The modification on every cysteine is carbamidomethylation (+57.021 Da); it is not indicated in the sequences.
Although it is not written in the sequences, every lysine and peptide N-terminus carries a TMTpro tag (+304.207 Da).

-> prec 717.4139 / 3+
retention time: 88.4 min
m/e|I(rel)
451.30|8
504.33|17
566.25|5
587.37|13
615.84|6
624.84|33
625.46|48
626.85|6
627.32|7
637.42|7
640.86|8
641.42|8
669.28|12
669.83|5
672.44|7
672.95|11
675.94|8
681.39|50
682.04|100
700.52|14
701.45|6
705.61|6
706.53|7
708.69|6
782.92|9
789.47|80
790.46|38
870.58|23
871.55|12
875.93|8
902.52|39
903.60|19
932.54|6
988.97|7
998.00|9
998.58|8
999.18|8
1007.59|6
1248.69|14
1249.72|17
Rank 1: AQIGDLPSGHGLLGELIR 99%
PTMs: only the fixed ones
Molecular formula: C89[13C]7H161N25[15N]2O28
Explained intensity: 59%
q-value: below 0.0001
Precursor neutral mass: 2149.220 Da
Identified fragments: 504.33 [b2 or y9 2+], 587.37 [y5], 615.84 [y12-H2O 2+], 624.84 [y12 2+], 640.86 [b10 2+], 669.28 [b11 2+], 672.44 [y13-H2O 2+], 681.39 [y13 2+], 700.52 [y6], 701.45 [y6 isotope], 782.92 [b13 2+], 789.47 [b5], 790.46 [b5 isotope], 870.58 [y8], 871.55 [y8 isotope], 875.93 [b15 2+], 902.52 [b6], 903.60 [b6 isotope], 1007.59 [y9], 1248.69 [y12]

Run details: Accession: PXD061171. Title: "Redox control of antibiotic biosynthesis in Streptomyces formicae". This one is from Streptomyces formicae. Conditions of this sample: material: whole-cell biomass; medium: SFM agar; time: 5 days growth. Cleavage enzyme: trypsin. Acquisition details: instrument Orbitrap Eclipse, fragmentation CID. Low-resolution MS/MS; allow 0.5 m/z on fragment masses.